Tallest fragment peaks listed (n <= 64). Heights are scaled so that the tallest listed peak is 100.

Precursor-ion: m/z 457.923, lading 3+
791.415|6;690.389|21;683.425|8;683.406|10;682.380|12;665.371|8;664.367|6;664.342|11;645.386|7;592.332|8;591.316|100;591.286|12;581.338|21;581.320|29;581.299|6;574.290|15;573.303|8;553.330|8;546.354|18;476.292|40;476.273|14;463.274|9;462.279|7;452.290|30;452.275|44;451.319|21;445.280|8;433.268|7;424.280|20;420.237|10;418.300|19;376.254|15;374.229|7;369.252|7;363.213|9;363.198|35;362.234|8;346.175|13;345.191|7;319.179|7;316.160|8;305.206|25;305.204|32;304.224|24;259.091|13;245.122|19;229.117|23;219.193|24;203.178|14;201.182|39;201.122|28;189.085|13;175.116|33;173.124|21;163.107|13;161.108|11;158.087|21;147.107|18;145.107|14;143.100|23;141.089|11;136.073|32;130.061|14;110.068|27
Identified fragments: {"y1": 175.116, "y2-17": 245.122, "y3-18": 345.191, "y3-17": 346.175, "y3": 363.198, "a1": 424.280, "b1": 452.275, "y4": 476.292, "a2": 553.330, "y5-18": 573.303, "y5-17": 574.290, "b2": 581.320, "y5": 591.316, "b3-18": 664.367, "b3": 682.380, "y6": 690.389, "y7": 791.415}
Proposed sequence: [iTRAQ8plex]-FETVDLTSR
Match confidence: 99%
Modified residues: an iTRAQ 8-plex tag on the N-terminus
Formula: C53[13C]7H98N15[15N]O20
Monoisotopic mass: 1370.7348 Da
Backbone bonds with an ion: 7 of 8
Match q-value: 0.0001
Observed mass: 1370.747 Da
Residues the ladder does not order: T7-S8

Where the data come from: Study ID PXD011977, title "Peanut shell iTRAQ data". Sample organism: Arachis hypogaea. Recorded for this sample: run type: fraction series; material: shell; extract: high-pH reversed-phase peptide fraction; itraq channels: mixed treatment conditions. Peptides were produced with trypsin as the protease. Instrument of acquisition: TripleTOF 5600.